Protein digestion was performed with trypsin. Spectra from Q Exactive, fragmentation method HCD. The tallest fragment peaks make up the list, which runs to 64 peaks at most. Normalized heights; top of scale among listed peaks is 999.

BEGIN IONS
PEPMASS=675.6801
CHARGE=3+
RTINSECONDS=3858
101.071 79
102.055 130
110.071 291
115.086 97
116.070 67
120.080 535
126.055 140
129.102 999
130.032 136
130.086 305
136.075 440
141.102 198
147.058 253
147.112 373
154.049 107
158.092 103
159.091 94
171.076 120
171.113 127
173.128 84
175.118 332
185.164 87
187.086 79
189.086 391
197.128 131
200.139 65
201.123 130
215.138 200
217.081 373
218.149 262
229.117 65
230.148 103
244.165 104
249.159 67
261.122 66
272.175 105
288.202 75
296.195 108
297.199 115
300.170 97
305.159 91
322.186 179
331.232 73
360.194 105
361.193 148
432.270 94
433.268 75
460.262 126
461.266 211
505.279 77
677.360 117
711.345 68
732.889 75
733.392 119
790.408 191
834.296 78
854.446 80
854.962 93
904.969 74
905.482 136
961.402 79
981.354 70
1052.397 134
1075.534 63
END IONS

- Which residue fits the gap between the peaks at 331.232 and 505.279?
  Gap of 174.047 observed, consistent with residue mass 174.046 for cysteine (C) with propionamide.

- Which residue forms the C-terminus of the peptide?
  Residue: lysine (K).

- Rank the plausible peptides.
  SETKDLLFRDDTVC(+71.04)LAK, 0.90

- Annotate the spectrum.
  y1 (147.112) | y2 (218.149) | y3 (331.232) | y4 (505.279) | y12++ (732.889) | y13++ (790.408) | y14++ (854.446) | y15++ (904.969) | b2 (217.081) | b12++ (711.345) | y1-H2O (129.102) | y1-NH3 (130.086) | y2-H2O (200.139) | y2-NH3 (201.123) | a2 (189.086) | immonium E (102.055) | immonium F (120.080) | y12++ 13C (733.392)